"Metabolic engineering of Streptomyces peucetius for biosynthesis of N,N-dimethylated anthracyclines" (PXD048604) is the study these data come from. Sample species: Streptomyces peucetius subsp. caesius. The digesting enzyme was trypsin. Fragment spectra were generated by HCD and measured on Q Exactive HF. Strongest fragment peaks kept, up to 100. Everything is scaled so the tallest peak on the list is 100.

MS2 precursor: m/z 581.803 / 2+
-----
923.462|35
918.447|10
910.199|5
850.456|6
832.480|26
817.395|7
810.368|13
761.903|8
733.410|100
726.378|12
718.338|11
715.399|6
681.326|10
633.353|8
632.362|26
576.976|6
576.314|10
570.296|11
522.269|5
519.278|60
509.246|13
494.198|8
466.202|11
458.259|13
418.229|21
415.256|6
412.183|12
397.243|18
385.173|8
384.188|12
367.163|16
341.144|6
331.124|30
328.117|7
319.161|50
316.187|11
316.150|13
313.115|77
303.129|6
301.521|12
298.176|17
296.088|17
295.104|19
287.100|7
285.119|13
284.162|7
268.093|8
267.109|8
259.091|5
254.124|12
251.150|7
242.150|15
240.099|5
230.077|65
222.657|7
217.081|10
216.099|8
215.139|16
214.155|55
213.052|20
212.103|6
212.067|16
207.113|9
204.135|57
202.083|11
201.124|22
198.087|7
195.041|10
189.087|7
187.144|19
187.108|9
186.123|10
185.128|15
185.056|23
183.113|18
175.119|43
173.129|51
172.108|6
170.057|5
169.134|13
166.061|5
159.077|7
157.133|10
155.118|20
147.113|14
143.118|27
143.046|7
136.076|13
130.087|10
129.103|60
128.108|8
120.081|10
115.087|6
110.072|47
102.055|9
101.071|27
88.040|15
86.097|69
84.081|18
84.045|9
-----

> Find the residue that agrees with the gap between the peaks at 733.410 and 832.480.
The separation is 99.070, consistent with valine (V) at residue mass 99.068.

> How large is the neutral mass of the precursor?
The neutral mass is 1161.591 Da, from (m/z − 1.00728) × 2.

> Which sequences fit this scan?
  DNTVTITVDGK (0.99)

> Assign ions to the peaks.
[(84.081, "immonium K-NH3"), (86.097, "immonium L/I"), (88.040, "a1+"), (129.103, "y1-H2O+"), (130.087, "y1-NH3+"), (147.113, "y1+"), (186.123, "y2-H2O+"), (187.108, "y2-NH3+"), (202.083, "a2+"), (204.135, "y2+"), (212.067, "b2-H2O+"), (213.052, "b2-NH3+"), (230.077, "b2+"), (298.176, "int(TIT-H2O)"), (303.129, "a3+"), (313.115, "b3-H2O+"), (316.150, "int(TVD)"), (316.187, "int(TIT)"), (319.161, "y3+"), (331.124, "b3+"), (412.183, "b4-H2O+"), (415.256, "int(TVTI)"), (418.229, "y4+"), (458.259, "y9-H2O++"), (519.278, "y5+"), (632.362, "y6+"), (715.399, "y7-H2O+"), (733.410, "y7+"), (832.480, "y8+")]

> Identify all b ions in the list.
b2 and b3.

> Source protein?
LPXTG cell wall anchor domain-containing protein (OGH68_01680, A0ABY6I0D8), residues 62 to 72.